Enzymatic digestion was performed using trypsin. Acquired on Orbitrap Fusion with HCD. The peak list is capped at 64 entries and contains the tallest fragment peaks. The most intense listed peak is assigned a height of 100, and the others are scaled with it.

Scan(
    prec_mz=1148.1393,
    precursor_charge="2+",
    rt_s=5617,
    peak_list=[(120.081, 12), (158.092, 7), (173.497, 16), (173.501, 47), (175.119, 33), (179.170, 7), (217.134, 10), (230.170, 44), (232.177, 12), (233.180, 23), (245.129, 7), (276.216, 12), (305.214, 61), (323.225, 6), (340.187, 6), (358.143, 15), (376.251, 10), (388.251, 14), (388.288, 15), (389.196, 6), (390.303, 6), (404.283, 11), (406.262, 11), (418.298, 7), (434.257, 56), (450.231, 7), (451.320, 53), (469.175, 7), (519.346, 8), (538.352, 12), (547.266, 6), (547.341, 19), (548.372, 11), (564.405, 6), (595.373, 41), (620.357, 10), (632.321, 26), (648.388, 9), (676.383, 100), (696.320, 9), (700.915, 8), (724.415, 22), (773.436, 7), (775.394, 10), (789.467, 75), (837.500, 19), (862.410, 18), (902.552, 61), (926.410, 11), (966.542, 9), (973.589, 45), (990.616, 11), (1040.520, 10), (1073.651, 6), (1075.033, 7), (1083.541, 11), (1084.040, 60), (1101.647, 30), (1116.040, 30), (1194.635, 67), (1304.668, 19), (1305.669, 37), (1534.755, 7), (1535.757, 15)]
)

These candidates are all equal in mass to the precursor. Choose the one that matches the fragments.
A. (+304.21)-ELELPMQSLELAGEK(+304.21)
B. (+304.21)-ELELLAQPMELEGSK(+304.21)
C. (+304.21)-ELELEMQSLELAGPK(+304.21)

B.

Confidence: secure
Annotated peaks: 305.214 (tag ion) | 358.143 (int(PME)) | 406.262 (a1) | 434.257 (b1) | 451.320 (y1) | 519.346 (a2) | 538.352 (y2) | 547.341 (b2) | 595.373 (y3) | 648.388 (a3) | 676.383 (b3) | 724.415 (y4) | 789.467 (b4) | 837.500 (y5) | 902.552 (b5) | 966.542 (y6) | 973.589 (b6) | 1073.651 (a7) | 1101.647 (b7) | 1194.635 (y8) | 1305.669 (y9-NH3)